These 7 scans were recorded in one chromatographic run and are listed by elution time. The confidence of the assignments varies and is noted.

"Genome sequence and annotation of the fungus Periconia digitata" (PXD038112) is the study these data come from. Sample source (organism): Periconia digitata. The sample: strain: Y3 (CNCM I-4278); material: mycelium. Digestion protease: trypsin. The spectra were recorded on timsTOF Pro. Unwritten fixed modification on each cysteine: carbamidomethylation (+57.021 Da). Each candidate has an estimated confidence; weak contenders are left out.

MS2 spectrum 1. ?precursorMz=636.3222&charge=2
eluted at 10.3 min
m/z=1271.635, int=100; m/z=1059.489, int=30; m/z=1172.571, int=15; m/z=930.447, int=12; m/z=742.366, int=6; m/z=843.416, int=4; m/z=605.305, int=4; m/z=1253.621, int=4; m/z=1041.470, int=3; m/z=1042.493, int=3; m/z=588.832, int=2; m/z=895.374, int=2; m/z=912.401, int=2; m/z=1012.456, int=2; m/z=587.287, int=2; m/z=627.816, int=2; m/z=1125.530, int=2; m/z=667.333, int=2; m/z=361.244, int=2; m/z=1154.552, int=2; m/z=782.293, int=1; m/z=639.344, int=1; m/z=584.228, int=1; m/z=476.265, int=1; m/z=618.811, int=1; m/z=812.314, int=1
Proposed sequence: VLESTHEDTIK
Certainty: almost certain
Not ruled out: -
Identified fragments: 1271.635 -> parent, 1059.489 -> y9, 1172.571 -> y10, 930.447 -> y8, 742.366 -> y6, 843.416 -> y7, 605.305 -> y5, 1041.470 -> y9-H2O, 1012.456 -> b9, 627.816 -> parent-NH3 2+, 1125.530 -> b10, 667.333 -> b6, 361.244 -> y3, 1154.552 -> y10-H2O, 639.344 -> a6, 476.265 -> y4

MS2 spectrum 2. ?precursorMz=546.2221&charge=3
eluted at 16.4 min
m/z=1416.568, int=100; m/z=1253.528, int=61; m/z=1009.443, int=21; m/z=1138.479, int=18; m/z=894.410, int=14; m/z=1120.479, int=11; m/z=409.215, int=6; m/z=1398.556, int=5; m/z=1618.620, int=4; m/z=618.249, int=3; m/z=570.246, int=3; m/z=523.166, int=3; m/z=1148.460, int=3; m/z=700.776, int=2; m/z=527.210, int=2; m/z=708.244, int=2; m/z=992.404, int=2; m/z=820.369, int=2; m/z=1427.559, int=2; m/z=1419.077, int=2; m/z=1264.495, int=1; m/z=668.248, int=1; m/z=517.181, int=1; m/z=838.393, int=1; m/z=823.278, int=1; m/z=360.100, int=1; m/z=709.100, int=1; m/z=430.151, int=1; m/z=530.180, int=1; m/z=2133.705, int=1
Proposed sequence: GYYDEDGQYHSFR
Certainty: almost certain
Not ruled out: -
Identified fragments: 1416.568 -> y11, 1009.443 -> y8, 1138.479 -> y9, 894.410 -> y7, 1120.479 -> y9-H2O, 409.215 -> y3, 1398.556 -> y11-H2O, 618.249 -> y10-H2O 2+, 992.404 -> y8-NH3, 820.369 -> y6-NH3, 360.100 -> internal DED, 430.151 -> internal EDGQ

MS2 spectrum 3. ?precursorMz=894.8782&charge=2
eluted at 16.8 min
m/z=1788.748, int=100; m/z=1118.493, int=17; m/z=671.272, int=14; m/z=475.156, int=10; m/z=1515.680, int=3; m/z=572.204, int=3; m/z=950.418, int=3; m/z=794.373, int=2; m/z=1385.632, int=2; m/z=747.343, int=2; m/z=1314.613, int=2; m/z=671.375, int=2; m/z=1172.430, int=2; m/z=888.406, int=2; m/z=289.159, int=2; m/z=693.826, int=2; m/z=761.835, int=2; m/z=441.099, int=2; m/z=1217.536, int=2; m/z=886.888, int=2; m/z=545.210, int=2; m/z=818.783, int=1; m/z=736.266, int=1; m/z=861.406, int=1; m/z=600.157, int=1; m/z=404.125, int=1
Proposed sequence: NCEAPVPCQDESLNR
Certainty: highly likely
Not ruled out: -
Identified fragments: 1788.748 -> parent, 1118.493 -> y9, 671.272 -> b6, 475.156 -> b4, 572.204 -> b5, 1385.632 -> y12, 1314.613 -> y11, 289.159 -> y2, 1217.536 -> y10, 861.406 -> y7, 404.125 -> b3

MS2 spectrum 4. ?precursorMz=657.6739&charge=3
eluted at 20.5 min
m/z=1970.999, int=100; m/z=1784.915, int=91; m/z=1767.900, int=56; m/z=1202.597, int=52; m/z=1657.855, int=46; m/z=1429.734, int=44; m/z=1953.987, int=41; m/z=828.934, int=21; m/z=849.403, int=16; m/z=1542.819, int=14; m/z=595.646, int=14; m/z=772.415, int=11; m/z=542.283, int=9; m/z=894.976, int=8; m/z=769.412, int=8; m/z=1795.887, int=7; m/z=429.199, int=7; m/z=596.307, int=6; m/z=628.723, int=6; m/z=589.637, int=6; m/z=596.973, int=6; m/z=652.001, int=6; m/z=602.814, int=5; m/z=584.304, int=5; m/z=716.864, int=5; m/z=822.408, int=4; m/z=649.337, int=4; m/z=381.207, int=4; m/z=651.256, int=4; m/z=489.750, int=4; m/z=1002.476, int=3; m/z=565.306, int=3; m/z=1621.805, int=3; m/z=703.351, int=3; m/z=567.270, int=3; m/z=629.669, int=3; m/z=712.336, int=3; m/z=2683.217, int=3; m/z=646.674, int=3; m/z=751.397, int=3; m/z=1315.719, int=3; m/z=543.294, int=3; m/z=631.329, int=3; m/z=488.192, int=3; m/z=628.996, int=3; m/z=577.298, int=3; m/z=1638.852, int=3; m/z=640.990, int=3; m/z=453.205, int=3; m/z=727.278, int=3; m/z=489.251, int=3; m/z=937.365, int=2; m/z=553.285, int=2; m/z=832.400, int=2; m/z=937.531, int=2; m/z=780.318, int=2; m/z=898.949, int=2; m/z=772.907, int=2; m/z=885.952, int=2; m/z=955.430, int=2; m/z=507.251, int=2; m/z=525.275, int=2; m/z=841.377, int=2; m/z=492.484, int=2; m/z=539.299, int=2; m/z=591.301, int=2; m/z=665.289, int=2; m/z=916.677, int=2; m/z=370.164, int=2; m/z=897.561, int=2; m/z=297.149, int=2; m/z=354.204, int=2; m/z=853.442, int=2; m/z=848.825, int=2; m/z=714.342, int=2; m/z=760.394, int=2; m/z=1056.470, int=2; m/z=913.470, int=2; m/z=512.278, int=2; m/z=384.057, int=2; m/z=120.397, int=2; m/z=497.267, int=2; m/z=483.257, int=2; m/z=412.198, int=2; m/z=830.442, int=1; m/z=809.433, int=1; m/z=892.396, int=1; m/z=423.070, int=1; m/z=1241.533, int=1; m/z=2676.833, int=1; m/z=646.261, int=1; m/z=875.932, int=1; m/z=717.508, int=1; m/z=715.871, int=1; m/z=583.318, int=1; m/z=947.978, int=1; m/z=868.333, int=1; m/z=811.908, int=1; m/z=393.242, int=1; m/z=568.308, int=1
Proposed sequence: SVQNLNLPQKPQQDFSK
Certainty: almost certain
Not ruled out: -
Identified fragments: 1784.915 -> y15, 1767.900 -> y15-NH3, 1202.597 -> y10, 1429.734 -> y12, 828.934 -> y14 2+, 849.403 -> y7, 1542.819 -> y13, 595.646 -> y15 3+, 542.283 -> b5, 769.412 -> b7, 429.199 -> b4, 652.001 -> parent-NH3 3+, 649.337 -> y11-H2O 2+, 381.207 -> y3, 751.397 -> b7-H2O, 1638.852 -> y14-H2O, 489.251 -> y8 2+, 553.285 -> y9 2+, 297.149 -> b3-H2O

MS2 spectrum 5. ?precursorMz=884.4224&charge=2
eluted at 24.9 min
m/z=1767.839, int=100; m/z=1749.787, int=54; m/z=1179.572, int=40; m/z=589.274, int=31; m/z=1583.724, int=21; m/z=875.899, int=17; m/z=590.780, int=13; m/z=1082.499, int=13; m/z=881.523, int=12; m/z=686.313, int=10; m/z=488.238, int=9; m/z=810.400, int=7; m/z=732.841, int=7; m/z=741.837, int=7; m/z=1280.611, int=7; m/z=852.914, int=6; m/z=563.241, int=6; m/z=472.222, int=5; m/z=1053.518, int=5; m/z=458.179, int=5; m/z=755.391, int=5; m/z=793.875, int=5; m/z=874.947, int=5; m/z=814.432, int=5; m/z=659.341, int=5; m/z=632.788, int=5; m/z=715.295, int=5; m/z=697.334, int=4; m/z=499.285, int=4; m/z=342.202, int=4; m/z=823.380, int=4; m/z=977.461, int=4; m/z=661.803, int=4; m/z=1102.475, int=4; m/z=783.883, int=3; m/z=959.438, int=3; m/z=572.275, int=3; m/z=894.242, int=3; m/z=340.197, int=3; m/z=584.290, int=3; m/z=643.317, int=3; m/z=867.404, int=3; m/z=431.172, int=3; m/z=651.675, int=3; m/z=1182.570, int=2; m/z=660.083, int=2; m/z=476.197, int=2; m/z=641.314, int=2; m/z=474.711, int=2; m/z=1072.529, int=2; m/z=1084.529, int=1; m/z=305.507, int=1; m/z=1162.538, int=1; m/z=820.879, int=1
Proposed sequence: AITSDTPNSALNNELAH
Certainty: highly likely
Not ruled out: -
Identified fragments: 1767.839 -> parent, 1179.572 -> y11, 589.274 -> b6, 1583.724 -> y15, 875.899 -> parent-NH3 2+, 488.238 -> b5, 810.400 -> y7, 732.841 -> y14-H2O 2+, 741.837 -> y14 2+, 1280.611 -> y12, 1053.518 -> b11-H2O, 697.334 -> y6, 340.197 -> y3, 1162.538 -> y11-NH3

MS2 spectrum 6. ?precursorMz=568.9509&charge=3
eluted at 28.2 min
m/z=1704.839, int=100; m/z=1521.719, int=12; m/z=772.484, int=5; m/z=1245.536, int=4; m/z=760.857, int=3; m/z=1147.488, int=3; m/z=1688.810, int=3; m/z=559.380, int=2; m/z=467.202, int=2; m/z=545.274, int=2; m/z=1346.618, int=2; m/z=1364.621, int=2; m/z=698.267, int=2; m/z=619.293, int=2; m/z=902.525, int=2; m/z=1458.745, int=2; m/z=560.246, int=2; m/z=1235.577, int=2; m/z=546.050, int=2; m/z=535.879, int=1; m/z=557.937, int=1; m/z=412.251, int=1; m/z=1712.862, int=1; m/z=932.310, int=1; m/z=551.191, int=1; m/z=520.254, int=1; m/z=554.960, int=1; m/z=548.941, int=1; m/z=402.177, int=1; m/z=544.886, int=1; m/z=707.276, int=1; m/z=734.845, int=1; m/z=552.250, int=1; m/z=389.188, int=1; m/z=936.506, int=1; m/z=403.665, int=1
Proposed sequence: AIGVQPGQEGGVVVLTK and an iron(III) ion in place of three protons (+52.911 Da), position not fixed by the fragments
Certainty: about even
Not ruled out: -
Identified fragments: 1704.839 -> parent, 772.484 -> y8, 1245.536 -> b13, 760.857 -> y15 2+, 559.380 -> y5, 1346.618 -> y13-H2O, 1364.621 -> y13

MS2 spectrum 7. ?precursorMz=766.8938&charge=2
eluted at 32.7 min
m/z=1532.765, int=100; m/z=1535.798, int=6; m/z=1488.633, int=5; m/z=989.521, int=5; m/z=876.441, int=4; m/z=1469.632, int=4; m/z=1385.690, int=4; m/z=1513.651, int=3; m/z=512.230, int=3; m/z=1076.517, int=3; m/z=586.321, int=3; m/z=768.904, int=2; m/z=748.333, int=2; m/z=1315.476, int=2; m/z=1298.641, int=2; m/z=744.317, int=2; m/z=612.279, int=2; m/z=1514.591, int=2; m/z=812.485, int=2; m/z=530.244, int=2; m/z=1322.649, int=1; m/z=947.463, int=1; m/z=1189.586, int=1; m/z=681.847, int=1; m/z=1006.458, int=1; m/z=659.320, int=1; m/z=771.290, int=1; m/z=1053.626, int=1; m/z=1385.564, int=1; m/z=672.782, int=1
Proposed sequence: FPVLEGEVLEDGTK
Certainty: highly likely
Not ruled out: -
Identified fragments: 1076.517 -> y10, 586.321 -> b5, 530.244 -> y10-NH3 2+, 947.463 -> y9, 1189.586 -> y11